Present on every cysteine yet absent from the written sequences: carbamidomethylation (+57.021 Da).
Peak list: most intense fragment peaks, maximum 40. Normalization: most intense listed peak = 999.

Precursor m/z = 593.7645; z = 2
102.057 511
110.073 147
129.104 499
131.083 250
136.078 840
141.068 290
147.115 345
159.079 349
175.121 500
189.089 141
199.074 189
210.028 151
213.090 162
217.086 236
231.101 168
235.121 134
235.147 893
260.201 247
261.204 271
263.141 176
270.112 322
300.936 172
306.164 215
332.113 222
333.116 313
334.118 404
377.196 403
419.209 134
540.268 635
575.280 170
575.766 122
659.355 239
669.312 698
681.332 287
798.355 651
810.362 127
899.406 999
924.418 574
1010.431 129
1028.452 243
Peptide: ASETEEYAMR
Confidence: very strong, 99%
Mods: none
Formula: C48H75N13O20S
Calculated monoisotopic mass: 1185.4972 Da
Precursor error: +14.5 ppm
Intensity explained: 56%
Cleavages seen: 7 of 9
Measured neutral mass: 1185.514 Da
Matched peaks:
y1	175.121
y2	306.164
y4	540.268
y5	669.312
y6	798.355
y7	899.406
y8	1028.452
b2	159.079
y8-18	1010.431
b2-18	141.068
b3-18	270.112
a2	131.083
SE-28 internal	189.089
SE-18 internal	199.074
ET-18 internal	213.090
SE internal	217.086
ET internal	231.101
imm(E)	102.057
imm(Y)	136.078

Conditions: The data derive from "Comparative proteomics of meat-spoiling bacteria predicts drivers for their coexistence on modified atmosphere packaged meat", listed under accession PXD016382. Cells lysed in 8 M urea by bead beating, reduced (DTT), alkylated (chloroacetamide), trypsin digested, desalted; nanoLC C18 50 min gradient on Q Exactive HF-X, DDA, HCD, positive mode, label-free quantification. Conditions of this sample: material: bacterial cells; medium: meat simulation medium; time: exponential growth phase. Protease: trypsin. Instrument used: Q Exactive HF-X. Fragmentation used: HCD.